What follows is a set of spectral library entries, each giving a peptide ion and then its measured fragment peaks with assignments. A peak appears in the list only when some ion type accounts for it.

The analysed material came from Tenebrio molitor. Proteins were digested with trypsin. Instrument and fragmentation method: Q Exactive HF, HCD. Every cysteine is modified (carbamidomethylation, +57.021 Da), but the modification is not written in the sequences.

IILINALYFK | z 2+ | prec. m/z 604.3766
[120.081] 122 [immonium F]
[129.102] 78 [y1-H2O]
[130.086] 37 [y1-NH3]
[136.076] 103 [immonium Y]
[147.113] 90 [y1]
[186.087] 30 [internal NA]
[199.180] 999 [a2]
[227.175] 542 [b2]
[228.135] 35 [internal IN]
[276.169] 20 [y2-H2O]
[277.152] 23 [y2-NH3]
[283.143] 21 [internal YF-CO]
[294.181] 96 [y2]
[299.171] 180 [internal INA]
[311.139] 18 [internal YF]
[340.259] 75 [b3]
[341.218] 52 [internal LIN]
[348.192] 21 [internal ALY]
[412.255] 170 [internal LINA]
[457.244] 203 [y3]
[462.234] 75 [internal NALY]
[570.331] 62 [y4]
[641.365] 62 [y5]
[738.382] 25 [y6-NH3]
[755.409] 204 [y6]
[868.492] 171 [y7]
[981.576] 305 [y8]
[1094.660] 41 [y9]
Conf.: very strong, 98%

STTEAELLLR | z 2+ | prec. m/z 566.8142
[161.092] 237 [a2]
[171.076] 139 [b2-H2O]
[175.119] 722 [y1]
[189.087] 192 [b2]
[272.123] 179 [b3-H2O]
[288.203] 999 [y2]
[401.285] 130 [y3]
[514.373] 215 [y4]
[643.415] 313 [y5]
[714.451] 707 [y6]
[843.502] 342 [y7]
[845.438] 232 [b8]
[944.542] 399 [y8]
Conf.: very strong, 99%

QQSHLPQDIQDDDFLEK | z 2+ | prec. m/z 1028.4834
[110.072] 148 [immonium H]
[120.081] 105 [immonium F]
[129.102] 317 [y1-H2O]
[130.086] 112 [y1-NH3]
[147.113] 222 [y1]
[258.146] 176 [y2-H2O]
[276.156] 170 [y2]
[338.182] 105 [internal SHL]
[389.245] 139 [y3]
[463.205] 212 [b4-H2O]
[464.189] 664 [b4-NH3]
[481.217] 184 [b4]
[536.310] 143 [y4]
[566.305] 195 [a5]
[576.291] 273 [b5-H2O]
[577.274] 553 [b5-NH3]
[594.301] 333 [b5]
[651.333] 146 [y5]
[766.361] 188 [y6]
[881.395] 182 [y7]
[917.414] 109 [b8-NH3]
[1019.976] 487 [prec-NH3++]
[1122.531] 101 [y9]
[1462.669] 999 [y12]
Conf.: very strong, 99%